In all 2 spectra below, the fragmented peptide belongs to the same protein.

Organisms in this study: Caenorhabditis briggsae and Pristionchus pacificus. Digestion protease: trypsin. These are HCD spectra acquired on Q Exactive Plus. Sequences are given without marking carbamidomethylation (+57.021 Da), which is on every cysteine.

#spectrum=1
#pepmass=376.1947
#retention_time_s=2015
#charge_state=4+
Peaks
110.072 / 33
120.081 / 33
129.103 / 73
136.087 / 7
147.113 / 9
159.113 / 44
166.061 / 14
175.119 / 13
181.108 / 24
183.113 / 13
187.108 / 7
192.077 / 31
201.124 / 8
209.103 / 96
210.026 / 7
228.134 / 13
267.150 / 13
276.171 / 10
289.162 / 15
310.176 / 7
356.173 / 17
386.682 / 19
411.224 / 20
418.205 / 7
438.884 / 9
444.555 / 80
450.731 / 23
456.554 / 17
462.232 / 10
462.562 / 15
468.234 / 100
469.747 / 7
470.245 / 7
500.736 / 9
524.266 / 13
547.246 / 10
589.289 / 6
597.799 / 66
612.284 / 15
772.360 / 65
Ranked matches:
  VAHFFKPQEENR, almost certain
Fragment ions: y1 +R 175.119; y2 +N 289.162; y3 +E 418.205; y4 +E 547.246; y6 +PQ 772.360; y6^2+ 386.682; y7^2+ +K 450.731; y8^2+ +F 524.266; y9^2+ +F 597.799; y10^3+ +H 444.555; y11^3+ +A 468.234; y9-NH3^2+ 589.289; b8-NH3^2+ 469.747; internal-AH-CO 181.108; internal-AH 209.103; internal-FK 276.171; internal-AHF 356.173; Imm-H 110.072; Imm-F 120.081; b8-NH3^2+ isotope 470.245

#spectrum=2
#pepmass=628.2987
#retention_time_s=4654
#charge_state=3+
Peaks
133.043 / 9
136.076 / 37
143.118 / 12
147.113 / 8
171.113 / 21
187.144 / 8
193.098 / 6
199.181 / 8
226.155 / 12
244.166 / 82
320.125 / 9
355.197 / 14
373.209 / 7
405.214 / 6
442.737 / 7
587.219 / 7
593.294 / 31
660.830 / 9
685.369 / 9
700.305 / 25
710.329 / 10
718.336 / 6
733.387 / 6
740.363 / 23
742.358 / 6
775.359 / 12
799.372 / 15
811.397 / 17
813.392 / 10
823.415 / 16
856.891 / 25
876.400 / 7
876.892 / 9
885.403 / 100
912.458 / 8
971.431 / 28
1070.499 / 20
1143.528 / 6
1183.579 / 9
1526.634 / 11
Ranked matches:
  IGYNDHLVCAFGYEPK, almost certain
Fragment ions: y1 +K 147.113; y2 +P 244.166; y3 +E 373.209; y5 +GY 593.294; y6 +F 740.363; y7 +A 811.397; y8 +C 971.431; y9 +V 1070.499; y10 +L 1183.579; y11^2+ +H 660.830; y12^2+ +D 718.336; y13^2+ +N 775.359; y14^2+ +Y 856.891; y15^2+ +G 885.403; b2 +IG 171.113; b6 700.305; b7 +L 813.392; b8 +V 912.458; b10 +CA 1143.528; y2-H2O 226.155; y3-H2O 355.197; y15-H2O^2+ 876.400; y15-NH3^2+ 876.892; a2 143.118; Imm-C(cam) 133.043; Imm-Y 136.076

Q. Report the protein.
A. Uncharacterized protein (WBGene00112493, A0A2A6CCT5, Pristionchus pacificus).

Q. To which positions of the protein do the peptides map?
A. VAHFFKPQEENR (153-164), IGYNDHLVCAFGYEPK (252-267).

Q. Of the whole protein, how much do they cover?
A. 28/494 residues (6%).